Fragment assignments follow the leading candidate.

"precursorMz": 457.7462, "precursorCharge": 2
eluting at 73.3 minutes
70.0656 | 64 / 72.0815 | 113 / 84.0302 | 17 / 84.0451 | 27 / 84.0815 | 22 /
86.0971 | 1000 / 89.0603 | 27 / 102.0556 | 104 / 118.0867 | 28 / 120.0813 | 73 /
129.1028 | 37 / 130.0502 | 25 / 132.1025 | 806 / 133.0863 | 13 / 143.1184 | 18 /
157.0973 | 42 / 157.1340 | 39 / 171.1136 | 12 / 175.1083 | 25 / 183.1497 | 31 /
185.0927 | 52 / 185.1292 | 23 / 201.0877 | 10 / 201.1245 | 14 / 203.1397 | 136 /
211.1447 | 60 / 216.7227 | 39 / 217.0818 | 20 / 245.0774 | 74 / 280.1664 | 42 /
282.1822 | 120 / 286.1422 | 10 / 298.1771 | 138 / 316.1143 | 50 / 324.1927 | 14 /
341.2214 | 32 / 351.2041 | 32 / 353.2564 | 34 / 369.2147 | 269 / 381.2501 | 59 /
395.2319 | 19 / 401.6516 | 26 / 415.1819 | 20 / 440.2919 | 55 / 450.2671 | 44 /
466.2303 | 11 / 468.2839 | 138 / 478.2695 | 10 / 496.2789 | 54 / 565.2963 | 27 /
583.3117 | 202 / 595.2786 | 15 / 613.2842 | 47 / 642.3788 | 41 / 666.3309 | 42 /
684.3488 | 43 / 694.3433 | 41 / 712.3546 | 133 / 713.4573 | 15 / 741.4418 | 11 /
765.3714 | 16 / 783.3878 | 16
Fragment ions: {"y1": 132.1025, "y2": 203.1397, "b2": 185.0927, "b3": 298.1771, "b4": 369.2147, "b5": 468.2839, "b6": 583.3117, "b7": 712.3546, "b8": 783.3878, "y2-H2O": 185.1292, "b3-H2O": 280.1664, "b4-H2O": 351.2041, "b6-H2O": 565.2963, "b7-H2O": 694.3433, "a2": 157.0973, "a4": 341.2214, "a5": 440.2919, "int. AV-CO": 143.1184, "int. AV": 171.1136, "int. PL-CO": 183.1497, "int. EA": 201.0877, "int. PL": 211.1447, "int. DE-CO": 217.0818, "int. DE": 245.0774, "int. PLA": 282.1822, "int. AVD": 286.1422, "int. DEA": 316.1143, "int. PLAV": 381.2501, "int. AVDE": 415.1819, "int. PLAVD": 496.2789, "imm(P)": 70.0656, "imm(V)": 72.0815, "imm(E-H2O)": 84.0451, "imm(L/I)": 86.0971, "imm(E)": 102.0556}
Assignment: SPLAVDEAL - high
Modifications: none
Calculated mass: 913.4757 Da
Precursor error: +2.4 ppm
Intensity explained: 84%
Protein's organism: Homo sapiens
Precursor neutral mass: 913.478 Da

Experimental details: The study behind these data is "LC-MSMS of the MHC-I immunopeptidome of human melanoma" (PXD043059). Sample organism: Homo sapiens. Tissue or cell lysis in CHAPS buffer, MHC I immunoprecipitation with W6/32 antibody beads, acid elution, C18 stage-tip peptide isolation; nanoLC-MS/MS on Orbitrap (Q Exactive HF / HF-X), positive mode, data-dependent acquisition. The sample: extract: MHC class I immunoprecipitated peptides. Note that the peptides were measured with no protease digestion.